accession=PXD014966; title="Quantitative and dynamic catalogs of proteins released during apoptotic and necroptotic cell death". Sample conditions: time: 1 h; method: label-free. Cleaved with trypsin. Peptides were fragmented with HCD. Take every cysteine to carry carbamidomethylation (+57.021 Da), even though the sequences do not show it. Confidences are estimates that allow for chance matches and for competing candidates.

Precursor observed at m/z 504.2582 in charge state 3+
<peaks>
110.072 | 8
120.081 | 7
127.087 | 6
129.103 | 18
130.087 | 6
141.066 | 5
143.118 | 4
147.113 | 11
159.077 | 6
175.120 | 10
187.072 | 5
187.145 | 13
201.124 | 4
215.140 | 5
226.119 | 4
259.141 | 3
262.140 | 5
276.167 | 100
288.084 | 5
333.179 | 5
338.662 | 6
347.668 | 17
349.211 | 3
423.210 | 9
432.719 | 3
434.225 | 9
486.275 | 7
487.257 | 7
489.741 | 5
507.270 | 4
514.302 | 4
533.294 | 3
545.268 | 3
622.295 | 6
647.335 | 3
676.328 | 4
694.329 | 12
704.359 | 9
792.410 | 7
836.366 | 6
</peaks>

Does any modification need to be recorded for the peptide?
None.

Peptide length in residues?
A total of 14 residues.

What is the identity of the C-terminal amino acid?
That is lysine (K).

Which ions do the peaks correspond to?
{"y1": 147.113, "y2": 262.140, "y3": 333.179, "y4": 434.225, "y5": 533.294, "y6": 647.335, "y7": 704.359, "b3": 423.210, "b6": 694.329, "b6 2+": 347.668, "b8 2+": 432.719, "b9 2+": 489.741, "y1-H2O": 129.103, "y1-NH3": 130.087, "b6-H2O 2+": 338.662, "H immonium": 110.072}

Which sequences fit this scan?
ERHVGDLGNVTADK 99%

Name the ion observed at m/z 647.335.
m/z 647.335 represents y6, namely the last 6 residues (NVTADK), charge 1+.